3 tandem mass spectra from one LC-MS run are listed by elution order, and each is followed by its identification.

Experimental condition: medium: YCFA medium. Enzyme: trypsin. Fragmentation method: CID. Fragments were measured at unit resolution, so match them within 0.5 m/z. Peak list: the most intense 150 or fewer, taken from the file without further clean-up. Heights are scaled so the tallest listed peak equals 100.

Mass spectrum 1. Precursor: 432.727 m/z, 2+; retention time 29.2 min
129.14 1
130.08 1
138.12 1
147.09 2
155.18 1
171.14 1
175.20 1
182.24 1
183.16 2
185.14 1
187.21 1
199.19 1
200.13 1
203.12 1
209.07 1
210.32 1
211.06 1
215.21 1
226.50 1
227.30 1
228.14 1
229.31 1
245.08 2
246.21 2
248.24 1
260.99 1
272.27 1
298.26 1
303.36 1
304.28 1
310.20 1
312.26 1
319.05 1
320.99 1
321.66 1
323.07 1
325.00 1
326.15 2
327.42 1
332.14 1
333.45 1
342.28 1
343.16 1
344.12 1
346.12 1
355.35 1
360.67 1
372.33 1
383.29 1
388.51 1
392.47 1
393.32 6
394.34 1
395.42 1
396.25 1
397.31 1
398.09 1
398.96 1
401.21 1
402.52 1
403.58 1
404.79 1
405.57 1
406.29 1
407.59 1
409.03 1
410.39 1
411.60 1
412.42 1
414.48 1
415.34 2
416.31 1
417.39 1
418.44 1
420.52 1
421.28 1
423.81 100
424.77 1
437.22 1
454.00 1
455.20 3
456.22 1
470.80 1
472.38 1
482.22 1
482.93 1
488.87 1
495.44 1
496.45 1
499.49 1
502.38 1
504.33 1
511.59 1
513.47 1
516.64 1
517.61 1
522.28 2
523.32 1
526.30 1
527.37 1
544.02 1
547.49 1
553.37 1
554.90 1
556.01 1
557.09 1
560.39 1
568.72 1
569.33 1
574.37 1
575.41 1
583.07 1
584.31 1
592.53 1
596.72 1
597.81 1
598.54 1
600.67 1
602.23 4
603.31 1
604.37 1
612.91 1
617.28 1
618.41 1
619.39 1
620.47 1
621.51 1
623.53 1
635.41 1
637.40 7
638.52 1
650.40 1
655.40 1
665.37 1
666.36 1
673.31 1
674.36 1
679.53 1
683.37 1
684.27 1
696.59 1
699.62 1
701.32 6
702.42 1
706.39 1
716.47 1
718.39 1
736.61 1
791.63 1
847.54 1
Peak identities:
147.09  y1
246.21  y2
393.32  y3
394.34  y3 13C
423.81  prec-H2O²⁺
455.20  b4-NH3
456.22  b4-NH3 13C
602.23  b5-NH3
603.31  b5-NH3 13C
637.40  y5
638.52  y5 13C
701.32  b6-NH3
702.42  b6-NH3 13C
Hits:
- QVDEFVK - high
Mods: none; Explained intensity: 76%

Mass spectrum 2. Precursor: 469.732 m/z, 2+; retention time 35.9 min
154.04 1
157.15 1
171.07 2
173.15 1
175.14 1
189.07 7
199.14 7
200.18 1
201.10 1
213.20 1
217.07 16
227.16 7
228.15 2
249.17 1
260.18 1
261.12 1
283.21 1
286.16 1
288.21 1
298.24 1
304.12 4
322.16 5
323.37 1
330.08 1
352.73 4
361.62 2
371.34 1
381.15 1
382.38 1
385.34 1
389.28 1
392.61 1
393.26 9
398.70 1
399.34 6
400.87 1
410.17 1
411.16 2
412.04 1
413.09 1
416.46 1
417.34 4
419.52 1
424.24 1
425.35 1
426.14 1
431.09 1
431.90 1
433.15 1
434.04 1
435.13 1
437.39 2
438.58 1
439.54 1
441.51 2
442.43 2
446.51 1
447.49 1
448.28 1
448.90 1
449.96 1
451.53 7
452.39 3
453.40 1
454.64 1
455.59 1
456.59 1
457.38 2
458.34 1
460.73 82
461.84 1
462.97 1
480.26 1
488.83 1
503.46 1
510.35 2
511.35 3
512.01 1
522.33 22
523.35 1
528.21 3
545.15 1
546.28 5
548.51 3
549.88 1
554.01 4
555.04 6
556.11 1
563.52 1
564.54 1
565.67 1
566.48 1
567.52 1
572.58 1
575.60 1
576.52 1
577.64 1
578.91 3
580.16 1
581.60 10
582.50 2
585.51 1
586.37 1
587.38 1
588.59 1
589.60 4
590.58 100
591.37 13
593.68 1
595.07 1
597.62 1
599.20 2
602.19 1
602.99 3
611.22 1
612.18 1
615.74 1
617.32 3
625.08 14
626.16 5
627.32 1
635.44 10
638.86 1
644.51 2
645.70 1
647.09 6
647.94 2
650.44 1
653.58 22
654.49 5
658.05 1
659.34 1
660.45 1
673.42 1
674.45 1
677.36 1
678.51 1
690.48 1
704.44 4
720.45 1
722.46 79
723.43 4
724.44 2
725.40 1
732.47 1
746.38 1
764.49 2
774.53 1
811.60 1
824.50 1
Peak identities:
189.07  a2
199.14  b2-H2O
217.07  b2
399.34  b4-H2O
417.34  b4
460.73  prec-H2O²⁺
522.33  y4
523.35  y4 13C
635.44  y5 or b6
704.44  y6-H2O
722.46  y6
723.43  y6 13C
Hits:
- DTSLAFER - high
Mods: none; Explained intensity: 40%

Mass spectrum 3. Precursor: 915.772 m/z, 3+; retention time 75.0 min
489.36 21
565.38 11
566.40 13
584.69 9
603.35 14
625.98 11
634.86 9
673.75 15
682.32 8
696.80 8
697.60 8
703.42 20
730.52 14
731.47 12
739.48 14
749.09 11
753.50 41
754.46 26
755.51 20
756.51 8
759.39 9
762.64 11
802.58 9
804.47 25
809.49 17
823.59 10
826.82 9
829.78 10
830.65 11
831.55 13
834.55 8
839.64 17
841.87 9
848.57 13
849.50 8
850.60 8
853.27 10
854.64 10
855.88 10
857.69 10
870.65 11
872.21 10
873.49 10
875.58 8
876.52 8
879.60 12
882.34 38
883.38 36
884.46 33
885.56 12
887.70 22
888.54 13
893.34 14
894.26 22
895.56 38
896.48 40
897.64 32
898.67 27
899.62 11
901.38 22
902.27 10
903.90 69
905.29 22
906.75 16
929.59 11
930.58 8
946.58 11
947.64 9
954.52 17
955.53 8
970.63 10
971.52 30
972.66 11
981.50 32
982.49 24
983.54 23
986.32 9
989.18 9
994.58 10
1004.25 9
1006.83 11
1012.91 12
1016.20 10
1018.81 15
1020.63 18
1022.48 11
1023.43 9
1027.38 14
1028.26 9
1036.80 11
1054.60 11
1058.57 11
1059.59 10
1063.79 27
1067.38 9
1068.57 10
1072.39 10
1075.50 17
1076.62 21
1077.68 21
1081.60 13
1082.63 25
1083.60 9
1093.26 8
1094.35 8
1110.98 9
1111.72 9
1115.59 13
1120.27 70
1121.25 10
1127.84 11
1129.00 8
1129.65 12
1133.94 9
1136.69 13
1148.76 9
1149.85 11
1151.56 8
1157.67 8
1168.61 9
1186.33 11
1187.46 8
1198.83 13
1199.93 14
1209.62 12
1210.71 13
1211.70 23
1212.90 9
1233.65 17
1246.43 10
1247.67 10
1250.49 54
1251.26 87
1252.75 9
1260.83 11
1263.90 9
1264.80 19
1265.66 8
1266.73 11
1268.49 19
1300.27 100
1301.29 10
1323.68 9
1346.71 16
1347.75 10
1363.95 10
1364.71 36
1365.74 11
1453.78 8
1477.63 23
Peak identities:
703.42  y6
804.47  y7
872.21  b8
905.29  y8
971.52  b17²⁺
1120.27  b20-H2O²⁺
1250.49  b22²⁺
1268.49  y11
1300.27  b23²⁺
1323.68  y23²⁺
1364.71  b12
1365.74  b12 13C
1477.63  b13
Hits:
- VAEDQLTDDYTILTM[Oxidation]DTTTINEVK - high
Mods: oxidation on M15; Explained intensity: 18%